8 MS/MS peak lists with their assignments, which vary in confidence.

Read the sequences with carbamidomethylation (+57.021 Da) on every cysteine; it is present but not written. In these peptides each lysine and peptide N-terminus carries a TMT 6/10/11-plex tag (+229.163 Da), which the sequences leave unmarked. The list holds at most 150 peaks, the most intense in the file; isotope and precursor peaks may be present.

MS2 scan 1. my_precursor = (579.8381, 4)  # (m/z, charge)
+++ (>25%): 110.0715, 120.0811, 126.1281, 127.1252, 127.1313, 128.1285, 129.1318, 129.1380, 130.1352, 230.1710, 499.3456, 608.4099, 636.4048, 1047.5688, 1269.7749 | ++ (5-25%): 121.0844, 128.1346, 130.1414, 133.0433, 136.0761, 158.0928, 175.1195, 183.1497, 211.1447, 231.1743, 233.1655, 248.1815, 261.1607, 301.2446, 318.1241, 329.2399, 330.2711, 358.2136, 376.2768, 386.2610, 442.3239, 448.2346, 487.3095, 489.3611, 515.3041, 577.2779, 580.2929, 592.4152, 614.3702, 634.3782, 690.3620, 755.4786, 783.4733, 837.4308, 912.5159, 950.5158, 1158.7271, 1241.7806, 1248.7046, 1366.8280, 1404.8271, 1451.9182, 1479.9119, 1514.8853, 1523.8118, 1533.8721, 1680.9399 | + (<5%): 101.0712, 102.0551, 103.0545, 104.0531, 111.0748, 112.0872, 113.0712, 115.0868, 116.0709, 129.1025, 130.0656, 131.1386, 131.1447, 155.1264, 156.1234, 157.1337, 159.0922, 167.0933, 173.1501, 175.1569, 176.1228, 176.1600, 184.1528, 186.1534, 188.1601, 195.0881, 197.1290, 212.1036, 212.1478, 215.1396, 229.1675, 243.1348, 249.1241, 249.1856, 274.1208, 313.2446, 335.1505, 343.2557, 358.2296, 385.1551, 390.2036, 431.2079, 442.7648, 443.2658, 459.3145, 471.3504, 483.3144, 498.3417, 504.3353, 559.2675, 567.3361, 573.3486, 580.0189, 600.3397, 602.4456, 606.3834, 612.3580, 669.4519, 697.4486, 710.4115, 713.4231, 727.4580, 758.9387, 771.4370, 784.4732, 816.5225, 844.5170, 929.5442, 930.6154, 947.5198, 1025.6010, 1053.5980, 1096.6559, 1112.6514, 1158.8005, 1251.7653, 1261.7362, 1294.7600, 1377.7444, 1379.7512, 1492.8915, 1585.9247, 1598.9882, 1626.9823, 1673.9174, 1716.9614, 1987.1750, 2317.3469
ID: VLGHFEKPLFLELCR - 99%
Fragment ions: 175.1195: y(1)+; 335.1505: y(2)+; 448.2346: y(3)+; 577.2779: y(4)+; 690.3620: y(5)+; 837.4308: y(6)+; 950.5158: y(7)+; 1047.5688: y(8)+; 1404.8271: y(9)+; 1533.8721: y(10)+; 1680.9399: y(11)+; 329.2399: b(1)+; 442.3239: b(2)+; 499.3456: b(3)+; 636.4048: b(4)+; 783.4733: b(5)+; 912.5159: b(6)+; 1269.7749: b(7)+; 1366.8280: b(8)+; 1479.9119: b(9)+; 1626.9823: b(10)+; 158.0928: y(1)-NH3+; 318.1241: y(2)-NH3+; 431.2079: y(3)-NH3+; 559.2675: y(4)-H2O+; 1251.7653: b(7)-H2O+; 301.2446: a(1)+; 471.3504: a(3)+; 608.4099: a(4)+; 755.4786: a(5)+; 1241.7806: a(7)+; 1451.9182: a(9)+; 1598.9882: a(10)+; 167.0933: internal GH-CO; 183.1497: internal PL-CO; 195.0881: internal GH; 211.1447: internal PL; 215.1396: internal LE-CO; 233.1655: internal LF-CO; 243.1348: internal LE; 261.1607: internal LF; 274.1208: internal LC; 358.2136: internal PLF; 390.2036: internal FLE; 459.3145: internal EK-CO; 487.3095: internal EK; 600.3397: internal PLFLE; 634.3782: internal FEK; 697.4486: internal EKPL; 713.4231: internal PLFLEL; 771.4370: internal HFEK; 102.0551: imm. E; 110.0715: imm. H; 112.0872: imm. R-NH3; 120.0811: imm. F; 133.0433: imm. C(cam); 230.1710: whole tag; 126.1281: reporter ion; 127.1252: reporter ion; 127.1313: reporter ion; 128.1285: reporter ion; 128.1346: reporter ion; 129.1318: reporter ion; 129.1380: reporter ion; 130.1352: reporter ion; 130.1414: reporter ion; 131.1386: reporter ion; 131.1447: reporter ion; 111.0748: imm. H isotope; 121.0844: imm. F isotope; 176.1228: y(1)+ isotope; 184.1528: internal PL-CO isotope; 212.1478: internal PL isotope; 231.1743: whole tag isotope; 784.4732: b(5)+ isotope

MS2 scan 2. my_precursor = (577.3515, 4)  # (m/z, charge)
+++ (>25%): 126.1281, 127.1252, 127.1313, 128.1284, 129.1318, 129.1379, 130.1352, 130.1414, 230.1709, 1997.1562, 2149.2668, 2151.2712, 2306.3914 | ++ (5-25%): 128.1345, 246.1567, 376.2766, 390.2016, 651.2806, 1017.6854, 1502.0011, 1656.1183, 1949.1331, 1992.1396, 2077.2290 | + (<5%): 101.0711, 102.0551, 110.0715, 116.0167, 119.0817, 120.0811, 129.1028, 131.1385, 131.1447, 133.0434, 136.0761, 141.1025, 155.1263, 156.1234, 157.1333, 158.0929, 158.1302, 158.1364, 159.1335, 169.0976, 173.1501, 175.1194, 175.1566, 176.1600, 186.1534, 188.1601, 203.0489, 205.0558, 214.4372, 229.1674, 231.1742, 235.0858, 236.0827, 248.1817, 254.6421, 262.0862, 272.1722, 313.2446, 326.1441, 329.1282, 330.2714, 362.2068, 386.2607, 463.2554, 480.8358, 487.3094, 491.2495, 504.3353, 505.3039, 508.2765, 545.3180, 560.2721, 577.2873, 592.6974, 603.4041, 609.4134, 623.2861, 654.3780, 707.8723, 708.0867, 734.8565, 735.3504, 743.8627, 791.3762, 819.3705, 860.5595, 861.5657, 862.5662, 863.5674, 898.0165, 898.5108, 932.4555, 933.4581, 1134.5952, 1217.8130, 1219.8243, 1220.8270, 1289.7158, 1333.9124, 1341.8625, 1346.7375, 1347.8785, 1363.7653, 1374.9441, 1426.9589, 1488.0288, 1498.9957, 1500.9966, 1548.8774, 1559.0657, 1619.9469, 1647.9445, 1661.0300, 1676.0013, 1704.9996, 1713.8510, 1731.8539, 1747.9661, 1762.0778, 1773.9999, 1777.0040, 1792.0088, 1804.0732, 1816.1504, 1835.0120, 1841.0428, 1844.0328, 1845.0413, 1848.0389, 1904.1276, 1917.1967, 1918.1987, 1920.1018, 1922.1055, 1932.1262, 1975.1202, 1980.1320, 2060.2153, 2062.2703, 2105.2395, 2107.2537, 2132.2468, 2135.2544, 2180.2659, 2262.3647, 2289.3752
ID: CTCPALKGKVQK - 99%
Fragment ions: 376.2766: y(1)+; 504.3353: y(2)+; 603.4041: y(3)+; 480.8358: y(4)++; 1017.6854: y(5)+; 1374.9441: y(6)+; 1488.0288: y(7)+; 1559.0657: y(8)+; 1656.1183: y(9)+; 1816.1504: y(10)+; 1917.1967: y(11)+; 390.2016: b(1)+; 491.2495: b(2)+; 651.2806: b(3)+; 819.3705: b(5)+; 932.4555: b(6)+; 1289.7158: b(7)+; 1346.7375: b(8)+; 487.3094: y(2)-NH3+; 362.2068: a(1)+; 463.2554: a(2)+; 623.2861: a(3)+; 791.3762: a(5)+; 2306.3914: precursor+; 101.0711: imm. Q; 133.0434: imm. C(cam); 230.1709: whole tag; 126.1281: reporter ion; 127.1252: reporter ion; 127.1313: reporter ion; 128.1284: reporter ion; 128.1345: reporter ion; 129.1318: reporter ion; 129.1379: reporter ion; 130.1352: reporter ion; 130.1414: reporter ion; 131.1385: reporter ion; 131.1447: reporter ion; 231.1742: whole tag isotope; 1918.1987: y(11)+ isotope

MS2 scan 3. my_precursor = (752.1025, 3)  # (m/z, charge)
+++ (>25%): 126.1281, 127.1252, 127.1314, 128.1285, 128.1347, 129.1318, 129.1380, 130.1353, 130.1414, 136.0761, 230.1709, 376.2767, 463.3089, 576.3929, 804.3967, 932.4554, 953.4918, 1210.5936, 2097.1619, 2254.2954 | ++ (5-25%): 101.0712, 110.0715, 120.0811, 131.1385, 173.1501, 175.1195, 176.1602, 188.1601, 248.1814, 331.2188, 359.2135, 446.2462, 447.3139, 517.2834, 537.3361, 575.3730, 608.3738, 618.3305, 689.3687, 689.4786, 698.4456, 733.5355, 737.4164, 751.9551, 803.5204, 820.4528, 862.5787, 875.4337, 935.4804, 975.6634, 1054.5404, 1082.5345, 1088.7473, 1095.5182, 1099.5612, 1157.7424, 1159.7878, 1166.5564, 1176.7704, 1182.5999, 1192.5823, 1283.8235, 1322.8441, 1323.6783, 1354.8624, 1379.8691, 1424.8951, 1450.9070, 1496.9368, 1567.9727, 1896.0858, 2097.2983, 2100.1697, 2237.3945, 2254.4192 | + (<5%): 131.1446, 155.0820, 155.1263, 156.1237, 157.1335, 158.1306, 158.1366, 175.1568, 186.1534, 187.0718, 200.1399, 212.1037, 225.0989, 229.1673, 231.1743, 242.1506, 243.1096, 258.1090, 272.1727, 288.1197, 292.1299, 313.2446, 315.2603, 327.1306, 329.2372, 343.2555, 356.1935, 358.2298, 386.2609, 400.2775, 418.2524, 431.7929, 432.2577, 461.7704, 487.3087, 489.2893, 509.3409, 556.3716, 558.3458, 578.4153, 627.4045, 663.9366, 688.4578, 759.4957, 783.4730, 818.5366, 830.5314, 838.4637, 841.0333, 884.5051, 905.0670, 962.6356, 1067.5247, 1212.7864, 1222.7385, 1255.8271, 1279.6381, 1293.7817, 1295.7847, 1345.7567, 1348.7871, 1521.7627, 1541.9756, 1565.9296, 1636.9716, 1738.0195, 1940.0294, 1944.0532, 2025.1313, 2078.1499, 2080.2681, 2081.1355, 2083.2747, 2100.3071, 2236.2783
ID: ESATADAGYAILEKK - 99%
Fragment ions: 376.2767: y(1)+; 733.5355: y(2)+; 862.5787: y(3)+; 431.7929: y(3)++; 975.6634: y(4)+; 1088.7473: y(5)+; 1159.7878: y(6)+; 1322.8441: y(7)+; 1379.8691: y(8)+; 1450.9070: y(9)+; 1565.9296: y(10)+; 783.4730: y(10)++; 1636.9716: y(11)+; 1738.0195: y(12)+; 1896.0858: y(14)+; 359.2135: b(1)+; 446.2462: b(2)+; 517.2834: b(3)+; 618.3305: b(4)+; 689.3687: b(5)+; 804.3967: b(6)+; 875.4337: b(7)+; 932.4554: b(8)+; 1095.5182: b(9)+; 1166.5564: b(10)+; 1279.6381: b(11)+; 1521.7627: b(13)+; 331.2188: a(1)+; 418.2524: a(2)+; 489.2893: a(3)+; 1067.5247: a(9)+; 2254.2954: precursor+; 258.1090: internal ADA; 288.1197: internal TAD; 292.1299: internal AGY; 136.0761: imm. Y; 230.1709: whole tag; 126.1281: reporter ion; 127.1252: reporter ion; 127.1314: reporter ion; 128.1285: reporter ion; 128.1347: reporter ion; 129.1318: reporter ion; 129.1380: reporter ion; 130.1353: reporter ion; 130.1414: reporter ion; 131.1385: reporter ion; 131.1446: reporter ion; 231.1743: whole tag isotope

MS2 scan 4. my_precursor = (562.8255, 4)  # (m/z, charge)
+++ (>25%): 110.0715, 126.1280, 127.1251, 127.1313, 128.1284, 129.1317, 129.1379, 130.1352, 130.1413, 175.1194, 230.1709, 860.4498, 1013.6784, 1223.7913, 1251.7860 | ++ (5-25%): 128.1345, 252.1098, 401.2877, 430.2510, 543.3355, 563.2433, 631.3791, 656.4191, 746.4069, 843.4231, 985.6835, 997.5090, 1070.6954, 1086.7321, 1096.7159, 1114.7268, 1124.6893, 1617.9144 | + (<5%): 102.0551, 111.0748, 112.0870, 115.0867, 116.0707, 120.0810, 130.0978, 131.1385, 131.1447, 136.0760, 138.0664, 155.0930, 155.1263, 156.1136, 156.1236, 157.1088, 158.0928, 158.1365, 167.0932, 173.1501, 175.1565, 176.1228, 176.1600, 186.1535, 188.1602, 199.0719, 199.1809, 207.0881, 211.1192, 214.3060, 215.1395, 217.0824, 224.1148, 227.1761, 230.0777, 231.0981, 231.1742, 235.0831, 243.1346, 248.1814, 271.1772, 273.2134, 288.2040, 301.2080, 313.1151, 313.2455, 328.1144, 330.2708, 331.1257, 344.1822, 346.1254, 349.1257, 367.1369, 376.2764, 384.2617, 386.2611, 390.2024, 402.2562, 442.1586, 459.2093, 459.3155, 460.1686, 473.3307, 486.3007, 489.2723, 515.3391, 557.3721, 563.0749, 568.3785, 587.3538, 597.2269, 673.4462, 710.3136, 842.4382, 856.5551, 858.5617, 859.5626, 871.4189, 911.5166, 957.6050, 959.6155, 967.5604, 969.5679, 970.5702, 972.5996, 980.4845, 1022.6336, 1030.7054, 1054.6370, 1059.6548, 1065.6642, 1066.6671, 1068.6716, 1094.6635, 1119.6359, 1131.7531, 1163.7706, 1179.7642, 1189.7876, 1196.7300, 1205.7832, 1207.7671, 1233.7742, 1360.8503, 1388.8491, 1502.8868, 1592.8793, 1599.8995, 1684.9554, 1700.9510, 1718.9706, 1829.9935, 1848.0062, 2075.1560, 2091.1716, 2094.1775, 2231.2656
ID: AELIKTHHNDTELIR - 99%
Fragment ions: 175.1194: y(1)+; 288.2040: y(2)+; 401.2877: y(3)+; 631.3791: y(5)+; 746.4069: y(6)+; 860.4498: y(7)+; 997.5090: y(8)+; 1592.8793: y(11)+; 301.2080: b(1)+; 430.2510: b(2)+; 543.3355: b(3)+; 656.4191: b(4)+; 1013.6784: b(5)+; 1114.7268: b(6)+; 1251.7860: b(7)+; 1388.8491: b(8)+; 1502.8868: b(9)+; 1617.9144: b(10)+; 1718.9706: b(11)+; 1848.0062: b(12)+; 157.1088: y(1)-H2O+; 158.0928: y(1)-NH3+; 271.1772: y(2)-NH3+; 384.2617: y(3)-NH3+; 842.4382: y(7)-H2O+; 843.4231: y(7)-NH3+; 980.4845: y(8)-NH3+; 1096.7159: b(6)-H2O+; 1233.7742: b(7)-H2O+; 1599.8995: b(10)-H2O+; 1700.9510: b(11)-H2O+; 1829.9935: b(12)-H2O+; 273.2134: a(1)+; 402.2562: a(2)+; 515.3391: a(3)+; 985.6835: a(5)+; 1086.7321: a(6)+; 1223.7913: a(7)+; 1360.8503: a(8)+; 199.0719: internal DT-H2O; 199.1809: internal LI-CO; 215.1395: internal EL-CO; 217.0824: internal DT; 224.1148: internal HN-CO; 227.1761: internal LI; 230.0777: internal ND; 231.0981: internal TE; 243.1346: internal EL; 252.1098: internal HN; 313.1151: internal NDT-H2O; 328.1144: internal DTE-H2O; 331.1257: internal NDT; 344.1822: internal TEL; 346.1254: internal DTE; 367.1369: internal HND; 459.2093: internal DTEL; 459.3155: internal KT; 460.1686: internal NDTE; 102.0551: imm. E; 110.0715: imm. H; 112.0870: imm. R-NH3; 230.1709: whole tag; 126.1280: reporter ion; 127.1251: reporter ion; 127.1313: reporter ion; 128.1284: reporter ion; 128.1345: reporter ion; 129.1317: reporter ion; 129.1379: reporter ion; 130.1352: reporter ion; 130.1413: reporter ion; 131.1385: reporter ion; 131.1447: reporter ion; 111.0748: imm. H isotope; 176.1228: y(1)+ isotope; 231.1742: whole tag isotope

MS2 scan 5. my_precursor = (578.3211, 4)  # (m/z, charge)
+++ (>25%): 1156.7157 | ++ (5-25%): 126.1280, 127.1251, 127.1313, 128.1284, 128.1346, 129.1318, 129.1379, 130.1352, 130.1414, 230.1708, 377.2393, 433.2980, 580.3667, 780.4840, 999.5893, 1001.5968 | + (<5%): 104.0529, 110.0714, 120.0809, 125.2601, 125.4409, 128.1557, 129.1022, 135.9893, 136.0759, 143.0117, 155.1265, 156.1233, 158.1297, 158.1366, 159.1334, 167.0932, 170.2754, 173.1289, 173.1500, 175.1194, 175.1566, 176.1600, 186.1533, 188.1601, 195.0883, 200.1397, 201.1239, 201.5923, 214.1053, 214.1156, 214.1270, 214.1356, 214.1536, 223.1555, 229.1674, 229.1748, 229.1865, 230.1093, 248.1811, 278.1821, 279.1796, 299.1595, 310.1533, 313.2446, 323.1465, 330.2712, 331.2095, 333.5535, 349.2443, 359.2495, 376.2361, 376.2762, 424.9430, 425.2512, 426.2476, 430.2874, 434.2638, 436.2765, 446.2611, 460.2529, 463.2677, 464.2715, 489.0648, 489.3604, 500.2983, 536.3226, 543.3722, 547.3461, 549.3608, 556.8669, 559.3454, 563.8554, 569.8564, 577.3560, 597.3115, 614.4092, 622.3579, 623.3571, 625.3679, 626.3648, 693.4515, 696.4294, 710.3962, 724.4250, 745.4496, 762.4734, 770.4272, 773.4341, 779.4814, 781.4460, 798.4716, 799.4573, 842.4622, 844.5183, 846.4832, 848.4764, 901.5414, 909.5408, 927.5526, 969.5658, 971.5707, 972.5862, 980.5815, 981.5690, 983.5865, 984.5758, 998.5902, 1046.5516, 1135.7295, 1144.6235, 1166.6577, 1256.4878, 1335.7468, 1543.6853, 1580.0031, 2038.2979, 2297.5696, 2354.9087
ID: SLLAMVGHQVSFTLHEGVR - 60%; alternatively FGSQTRNFRLYYDGK - 10%; alternatively another sequence or form - 30%
Fragment ions (top candidate): 175.1194: y(1)+; 331.2095: y(3)+; 460.2529: y(4)+; 597.3115: y(5)+; 299.1595: y(5)++; 710.3962: y(6)+; 1144.6235: y(10)+; 430.2874: b(2)+; 543.3722: b(3)+; 614.4092: b(4)+; 745.4496: b(5)+; 844.5183: b(6)+; 901.5414: b(7)+; 1166.6577: b(9)+; 1335.7468: b(11)-NH3+; 848.4764: b(14)-H2O++; 104.0529: imm. M; 110.0714: imm. H; 120.0809: imm. F; 230.1708: whole tag; 126.1280: reporter ion; 127.1251: reporter ion; 127.1313: reporter ion; 128.1284: reporter ion; 128.1346: reporter ion; 129.1318: reporter ion; 129.1379: reporter ion; 130.1352: reporter ion; 130.1414: reporter ion

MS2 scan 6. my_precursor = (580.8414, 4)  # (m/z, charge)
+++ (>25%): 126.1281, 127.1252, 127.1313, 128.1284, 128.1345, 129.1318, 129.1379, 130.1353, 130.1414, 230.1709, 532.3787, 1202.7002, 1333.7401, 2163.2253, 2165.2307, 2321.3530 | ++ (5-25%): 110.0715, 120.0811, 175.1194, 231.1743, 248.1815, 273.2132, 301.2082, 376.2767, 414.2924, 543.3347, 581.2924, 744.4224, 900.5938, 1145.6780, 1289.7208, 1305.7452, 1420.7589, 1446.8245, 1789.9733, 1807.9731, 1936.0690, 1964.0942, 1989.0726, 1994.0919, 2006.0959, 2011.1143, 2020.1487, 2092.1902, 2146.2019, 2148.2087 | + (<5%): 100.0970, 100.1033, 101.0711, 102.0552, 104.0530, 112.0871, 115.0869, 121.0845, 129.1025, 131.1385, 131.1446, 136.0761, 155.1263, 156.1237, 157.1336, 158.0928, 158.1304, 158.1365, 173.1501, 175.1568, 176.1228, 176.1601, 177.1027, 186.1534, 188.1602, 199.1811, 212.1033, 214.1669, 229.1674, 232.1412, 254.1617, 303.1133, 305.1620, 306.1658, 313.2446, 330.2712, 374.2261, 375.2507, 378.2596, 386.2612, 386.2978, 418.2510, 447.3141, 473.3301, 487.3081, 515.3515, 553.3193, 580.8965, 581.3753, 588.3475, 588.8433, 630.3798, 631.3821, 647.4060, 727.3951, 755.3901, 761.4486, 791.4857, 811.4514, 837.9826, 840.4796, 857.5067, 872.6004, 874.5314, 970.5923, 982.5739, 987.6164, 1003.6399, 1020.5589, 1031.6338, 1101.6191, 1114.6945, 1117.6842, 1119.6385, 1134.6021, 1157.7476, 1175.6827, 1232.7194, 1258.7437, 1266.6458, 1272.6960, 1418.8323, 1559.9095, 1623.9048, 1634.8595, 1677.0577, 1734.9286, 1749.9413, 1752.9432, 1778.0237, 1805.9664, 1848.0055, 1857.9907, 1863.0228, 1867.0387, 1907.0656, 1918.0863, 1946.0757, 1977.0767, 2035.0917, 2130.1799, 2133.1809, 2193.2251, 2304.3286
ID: AIEKMNGMLLNDRK - 99%
Fragment ions: 376.2767: y(1)+; 532.3787: y(2)+; 647.4060: y(3)+; 761.4486: y(4)+; 874.5314: y(5)+; 987.6164: y(6)+; 1175.6827: y(8)+; 588.3475: y(8)++; 1289.7208: y(9)+; 1420.7589: y(10)+; 1778.0237: y(11)+; 1907.0656: y(12)+; 2020.1487: y(13)+; 301.2082: b(1)+; 414.2924: b(2)+; 543.3347: b(3)+; 900.5938: b(4)+; 1031.6338: b(5)+; 1145.6780: b(6)+; 1202.7002: b(7)+; 1333.7401: b(8)+; 1446.8245: b(9)+; 1559.9095: b(10)+; 515.3515: y(2)-NH3+; 630.3798: y(3)-NH3+; 744.4224: y(4)-NH3+; 857.5067: y(5)-NH3+; 970.5923: y(6)-NH3+; 1272.6960: y(9)-NH3+; 273.2132: a(1)+; 386.2978: a(2)+; 872.6004: a(4)+; 1003.6399: a(5)+; 1117.6842: a(6)+; 1305.7452: a(8)+; 1418.8323: a(9)+; 303.1133: internal MNG; 102.0552: imm. E; 104.0530: imm. M; 112.0871: imm. R-NH3; 230.1709: whole tag; 126.1281: reporter ion; 127.1252: reporter ion; 127.1313: reporter ion; 128.1284: reporter ion; 128.1345: reporter ion; 129.1318: reporter ion; 129.1379: reporter ion; 130.1353: reporter ion; 130.1414: reporter ion; 131.1385: reporter ion; 131.1446: reporter ion; 231.1743: whole tag isotope; 631.3821: y(3)-NH3+ isotope

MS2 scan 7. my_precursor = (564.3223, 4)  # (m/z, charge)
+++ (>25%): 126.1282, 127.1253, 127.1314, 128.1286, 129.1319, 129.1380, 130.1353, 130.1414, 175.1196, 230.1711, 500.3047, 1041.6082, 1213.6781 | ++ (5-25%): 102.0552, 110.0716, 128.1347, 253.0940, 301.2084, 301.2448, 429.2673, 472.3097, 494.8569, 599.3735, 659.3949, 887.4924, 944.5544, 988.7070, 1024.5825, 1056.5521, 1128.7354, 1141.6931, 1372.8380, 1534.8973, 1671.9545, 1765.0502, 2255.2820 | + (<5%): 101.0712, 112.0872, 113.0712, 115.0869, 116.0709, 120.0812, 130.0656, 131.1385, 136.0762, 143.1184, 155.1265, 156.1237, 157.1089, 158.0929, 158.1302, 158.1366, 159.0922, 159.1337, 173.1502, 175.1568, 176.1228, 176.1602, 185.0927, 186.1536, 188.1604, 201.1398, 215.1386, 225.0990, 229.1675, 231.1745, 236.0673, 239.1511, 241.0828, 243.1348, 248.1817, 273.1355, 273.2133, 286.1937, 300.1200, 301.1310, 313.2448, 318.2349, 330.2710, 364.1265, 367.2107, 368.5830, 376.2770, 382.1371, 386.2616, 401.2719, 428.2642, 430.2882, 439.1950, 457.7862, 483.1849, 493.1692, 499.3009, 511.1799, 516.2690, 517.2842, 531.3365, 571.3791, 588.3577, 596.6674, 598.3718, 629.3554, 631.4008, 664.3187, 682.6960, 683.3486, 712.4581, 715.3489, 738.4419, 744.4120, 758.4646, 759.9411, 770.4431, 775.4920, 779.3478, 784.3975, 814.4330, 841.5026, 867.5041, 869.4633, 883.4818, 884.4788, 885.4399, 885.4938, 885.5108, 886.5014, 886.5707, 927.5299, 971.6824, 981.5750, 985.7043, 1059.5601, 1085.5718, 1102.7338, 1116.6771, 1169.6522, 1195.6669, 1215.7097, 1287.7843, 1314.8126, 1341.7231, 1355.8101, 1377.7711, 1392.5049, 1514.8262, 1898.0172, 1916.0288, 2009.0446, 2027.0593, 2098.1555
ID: VTTGAVRPSDPPKWER - 99%
Fragment ions: 175.1196: y(1)+; 944.5544: y(5)+; 1041.6082: y(6)+; 430.2882: b(2)+; 531.3365: b(3)+; 588.3577: b(4)+; 659.3949: b(5)+; 758.4646: b(6)+; 457.7862: b(7)++; 1213.6781: b(10)+; 1765.0502: b(13)+; 157.1089: y(1)-H2O+; 158.0929: y(1)-NH3+; 927.5299: y(5)-NH3+; 1024.5825: y(6)-NH3+; 1195.6669: b(10)-H2O+; 301.2448: a(1)+; 631.4008: a(5)+; 300.1200: internal PSD; 770.4431: internal PKWE; 102.0552: imm. E; 112.0872: imm. R-NH3; 159.0922: imm. W; 230.1711: whole tag; 126.1282: reporter ion; 127.1253: reporter ion; 127.1314: reporter ion; 128.1286: reporter ion; 128.1347: reporter ion; 129.1319: reporter ion; 129.1380: reporter ion; 130.1353: reporter ion; 130.1414: reporter ion; 131.1385: reporter ion; 176.1228: y(1)+ isotope; 231.1745: whole tag isotope

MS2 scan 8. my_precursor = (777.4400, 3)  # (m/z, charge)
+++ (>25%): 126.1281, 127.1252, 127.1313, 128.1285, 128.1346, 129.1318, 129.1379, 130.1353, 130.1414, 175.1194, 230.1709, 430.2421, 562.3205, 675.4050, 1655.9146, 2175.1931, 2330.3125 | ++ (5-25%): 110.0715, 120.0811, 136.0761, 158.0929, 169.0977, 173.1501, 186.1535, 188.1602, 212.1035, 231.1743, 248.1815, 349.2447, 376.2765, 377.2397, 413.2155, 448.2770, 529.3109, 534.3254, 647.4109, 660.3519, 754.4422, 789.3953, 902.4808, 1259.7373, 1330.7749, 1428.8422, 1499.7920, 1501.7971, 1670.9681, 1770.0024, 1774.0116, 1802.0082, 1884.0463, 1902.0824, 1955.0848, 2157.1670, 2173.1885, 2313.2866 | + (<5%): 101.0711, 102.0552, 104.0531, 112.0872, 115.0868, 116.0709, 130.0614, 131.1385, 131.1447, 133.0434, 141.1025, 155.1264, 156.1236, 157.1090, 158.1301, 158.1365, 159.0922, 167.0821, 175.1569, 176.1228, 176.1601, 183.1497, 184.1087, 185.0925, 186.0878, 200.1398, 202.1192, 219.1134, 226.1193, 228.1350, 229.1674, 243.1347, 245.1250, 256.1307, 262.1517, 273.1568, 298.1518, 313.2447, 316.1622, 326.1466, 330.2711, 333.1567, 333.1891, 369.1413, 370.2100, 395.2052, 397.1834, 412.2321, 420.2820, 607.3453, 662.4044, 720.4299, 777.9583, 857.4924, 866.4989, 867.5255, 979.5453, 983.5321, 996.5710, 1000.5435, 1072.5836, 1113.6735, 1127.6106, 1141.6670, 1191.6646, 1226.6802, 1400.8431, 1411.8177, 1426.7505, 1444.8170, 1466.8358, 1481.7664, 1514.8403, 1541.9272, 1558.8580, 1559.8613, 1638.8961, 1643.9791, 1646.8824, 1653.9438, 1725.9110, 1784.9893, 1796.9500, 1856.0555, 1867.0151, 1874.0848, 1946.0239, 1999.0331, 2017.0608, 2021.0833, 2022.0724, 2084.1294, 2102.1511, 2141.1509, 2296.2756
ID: FANLPNNAKLEMVPASR - 99%
Fragment ions: 175.1194: y(1)+; 262.1517: y(2)+; 333.1891: y(3)+; 430.2421: y(4)+; 529.3109: y(5)+; 660.3519: y(6)+; 789.3953: y(7)+; 395.2052: y(7)++; 902.4808: y(8)+; 1259.7373: y(9)+; 1330.7749: y(10)+; 1444.8170: y(11)+; 1558.8580: y(12)+; 1655.9146: y(13)+; 377.2397: b(1)+; 448.2770: b(2)+; 562.3205: b(3)+; 675.4050: b(4)+; 1000.5435: b(7)+; 1428.8422: b(9)+; 1541.9272: b(10)+; 1670.9681: b(11)+; 1802.0082: b(12)+; 157.1090: y(1)-H2O+; 158.0929: y(1)-NH3+; 245.1250: y(2)-NH3+; 316.1622: y(3)-NH3+; 412.2321: y(4)-H2O+; 413.2155: y(4)-NH3+; 1638.8961: y(13)-NH3+; 754.4422: b(5)-H2O+; 1411.8177: b(9)-NH3+; 1653.9438: b(11)-NH3+; 1784.9893: b(12)-NH3+; 1884.0463: b(13)-NH3+; 349.2447: a(1)+; 420.2820: a(2)+; 534.3254: a(3)+; 647.4109: a(4)+; 1400.8431: a(9)+; 1774.0116: a(12)+; 2330.3125: precursor+; 141.1025: internal PA-CO; 169.0977: internal PA; 184.1087: internal PN-CO; 186.0878: internal AN; 200.1398: internal NL-CO; 212.1035: internal PN; 228.1350: internal NL; 243.1347: internal LE; 256.1307: internal PAS; 326.1466: internal PNN; 397.1834: internal PNNA; 867.5255: internal PNNAKL; 102.0552: imm. E; 104.0531: imm. M; 112.0872: imm. R-NH3; 120.0811: imm. F; 230.1709: whole tag; 126.1281: reporter ion; 127.1252: reporter ion; 127.1313: reporter ion; 128.1285: reporter ion; 128.1346: reporter ion; 129.1318: reporter ion; 129.1379: reporter ion; 130.1353: reporter ion; 130.1414: reporter ion; 131.1385: reporter ion; 131.1447: reporter ion; 176.1228: y(1)+ isotope; 231.1743: whole tag isotope; 1559.8613: y(12)+ isotope

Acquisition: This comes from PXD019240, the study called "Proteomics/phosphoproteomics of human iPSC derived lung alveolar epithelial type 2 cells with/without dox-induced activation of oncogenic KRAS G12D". Origin (species): Homo sapiens. The enzyme used for digestion was trypsin. Instrument: Q Exactive HF-X. Processing: isotope clusters collapsed and converted to charge 1; other peaks left as measured.